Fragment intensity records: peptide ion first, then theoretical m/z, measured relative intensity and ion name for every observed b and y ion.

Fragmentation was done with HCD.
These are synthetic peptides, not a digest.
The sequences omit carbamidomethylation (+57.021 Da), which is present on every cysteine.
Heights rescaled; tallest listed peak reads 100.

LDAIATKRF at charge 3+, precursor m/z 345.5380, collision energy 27
166.086[2%] (y(1))
229.118[5%] (b(2))
276.169[2%] (y(4)++)
300.155[11%] (b(3))
311.687[14%] (y(5)++)
322.187[4%] (y(2))
368.229[23%] (y(6)++)
403.748[16%] (y(7)++)
450.282[9%] (y(3))
461.261[45%] (y(8)++)
551.330[33%] (y(4))
622.367[100%] (y(5))
735.451[19%] (y(6))

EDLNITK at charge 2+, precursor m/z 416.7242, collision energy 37
147.113[54%] (y(1))
245.077[7%] (b(2))
248.160[100%] (y(2))
361.245[23%] (y(3))
475.287[33%] (y(4))
588.372[10%] (y(5))
703.398[3%] (y(6))

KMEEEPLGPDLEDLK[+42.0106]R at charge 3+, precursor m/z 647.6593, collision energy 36
175.119[56%] (y(1))
345.224[28%] (y(2))
458.309[61%] (y(3))
514.275[13%] (y(8)++)
518.228[8%] (b(4))
573.336[100%] (y(4))
647.271[50%] (b(5))
647.854[6%] (y(11)++)
702.378[100%] (y(5))
744.323[15%] (b(6))
815.462[54%] (y(6))
857.407[31%] (b(7))
914.429[20%] (b(8))
930.489[58%] (y(7))
1027.542[33%] (y(8))
1084.563[51%] (y(9))
1126.509[23%] (b(10))

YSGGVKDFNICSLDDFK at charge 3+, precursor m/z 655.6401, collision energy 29
147.113[13%] (y(1))
251.103[35%] (b(2))
294.181[55%] (y(2))
365.146[4%] (b(4))
409.208[19%] (y(3))
427.706[1%] (b(8)++)
442.695[15%] (y(7)++)
464.214[7%] (b(5))
484.727[9%] (b(9)++)
499.237[5%] (y(8)++)
524.235[25%] (y(4))
541.269[6%] (b(10)++)
592.309[3%] (b(6))
637.319[21%] (y(5))
707.336[7%] (b(7))
724.351[80%] (y(6))
751.353[14%] (y(12)++)
800.887[3%] (y(13)++)
829.398[5%] (y(14)++)
854.404[16%] (b(8))
857.909[56%] (y(15)++)
884.382[100%] (y(7))
901.425[50%] (y(16)++)
968.447[66%] (b(9))
997.466[19%] (y(8))
1081.531[15%] (b(10))
1111.509[6%] (y(9))
1241.562[1%] (b(11))
1258.577[4%] (y(10))
1373.604[11%] (y(11))
1501.699[2%] (y(12))

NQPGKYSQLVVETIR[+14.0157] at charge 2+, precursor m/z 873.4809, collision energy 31
189.135[10%] (y(1))
243.109[13%] (b(2))
340.162[1%] (b(3))
403.266[4%] (y(3))
532.309[4%] (y(4))
631.377[9%] (y(5))
675.393[7%] (y(11)++)
688.341[4%] (b(6))
703.904[3%] (y(12)++)
730.446[12%] (y(6))
752.430[100%] (y(13)++)
816.459[1%] (y(14)++)
843.530[6%] (y(7))
971.588[7%] (y(8))
1058.620[22%] (y(9))
1221.684[32%] (y(10))
1349.779[1%] (y(11))
1406.800[6%] (y(12))
1503.853[30%] (y(13))

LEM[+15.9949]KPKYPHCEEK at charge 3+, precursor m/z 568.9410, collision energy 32
147.113[21%] (y(1))
243.134[57%] (b(2))
276.155[16%] (y(2))
351.647[9%] (y(5)++)
390.169[11%] (b(3))
400.174[55%] (y(6)++)
453.741[9%] (b(7)++)
481.705[8%] (y(7)++)
565.229[25%] (y(4))
594.279[100%] (y(9)++)
650.812[10%] (b(10)++)
658.327[28%] (y(10)++)
702.288[25%] (y(5))
715.334[17%] (b(11)++)
731.844[47%] (y(11)++)
796.366[34%] (y(12)++)
799.340[64%] (y(6))
962.404[25%] (y(7))
1187.551[31%] (y(9))